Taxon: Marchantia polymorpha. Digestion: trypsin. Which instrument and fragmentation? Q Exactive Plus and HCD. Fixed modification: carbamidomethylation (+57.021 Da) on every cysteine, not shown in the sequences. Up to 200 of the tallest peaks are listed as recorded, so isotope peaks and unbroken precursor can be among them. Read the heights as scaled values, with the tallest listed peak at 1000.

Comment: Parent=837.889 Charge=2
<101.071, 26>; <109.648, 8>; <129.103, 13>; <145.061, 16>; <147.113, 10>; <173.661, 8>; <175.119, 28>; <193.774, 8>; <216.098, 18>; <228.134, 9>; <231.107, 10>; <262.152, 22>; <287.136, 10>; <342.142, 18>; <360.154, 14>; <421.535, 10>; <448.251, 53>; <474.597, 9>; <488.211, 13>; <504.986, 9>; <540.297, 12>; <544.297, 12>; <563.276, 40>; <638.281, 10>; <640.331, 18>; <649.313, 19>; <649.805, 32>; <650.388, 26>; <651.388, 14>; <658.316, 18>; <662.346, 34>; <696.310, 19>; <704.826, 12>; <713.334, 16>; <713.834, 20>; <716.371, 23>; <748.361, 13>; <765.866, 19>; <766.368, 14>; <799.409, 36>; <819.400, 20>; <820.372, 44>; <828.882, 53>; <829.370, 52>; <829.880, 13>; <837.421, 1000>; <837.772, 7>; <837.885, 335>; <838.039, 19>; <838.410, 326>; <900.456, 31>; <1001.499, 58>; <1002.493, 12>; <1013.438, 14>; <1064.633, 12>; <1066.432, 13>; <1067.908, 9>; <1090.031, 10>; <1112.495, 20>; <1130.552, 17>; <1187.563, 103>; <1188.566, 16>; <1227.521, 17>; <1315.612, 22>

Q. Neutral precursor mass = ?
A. 1673.763 Da. Working: subtract the proton mass 1.00728 from the m/z, then multiply by 2.

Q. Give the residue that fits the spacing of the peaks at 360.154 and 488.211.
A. The gap comes to 128.057. The residue that fits is glutamine (Q), residue mass 128.059.

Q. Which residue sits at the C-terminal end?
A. The residue is arginine (R).

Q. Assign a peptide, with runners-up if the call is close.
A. GSSQQGETTHVDSVSR [0.99]

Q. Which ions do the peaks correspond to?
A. 175.119 -> y1, 262.152 -> y2, 448.251 -> y4, 563.276 -> y5, 662.346 -> y6, 799.409 -> y7, 900.456 -> y8, 1001.499 -> y9, 1130.552 -> y10, 1187.563 -> y11, 1315.612 -> y12, 658.316 -> y12++, 765.866 -> y14++, 145.061 -> b2, 360.154 -> b4, 488.211 -> b5, 1013.438 -> b10, 1112.495 -> b11, 1227.521 -> b12, 649.313 -> y12-H2O++, 649.805 -> y12-NH3++, 713.334 -> y13-H2O++, 713.834 -> y13-NH3++, 342.142 -> b4-H2O, 828.882 -> p-H2O++, 829.370 -> p-NH3++, 837.885 -> p++, 216.098 -> internal-SQ, 101.071 -> imm Q, 766.368 -> y14++ M+1, 1188.566 -> y11 M+1

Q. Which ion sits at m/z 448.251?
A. The ion observed at m/z 448.251 is y4. It represents the last 4 residues (SVSR), charge 1+.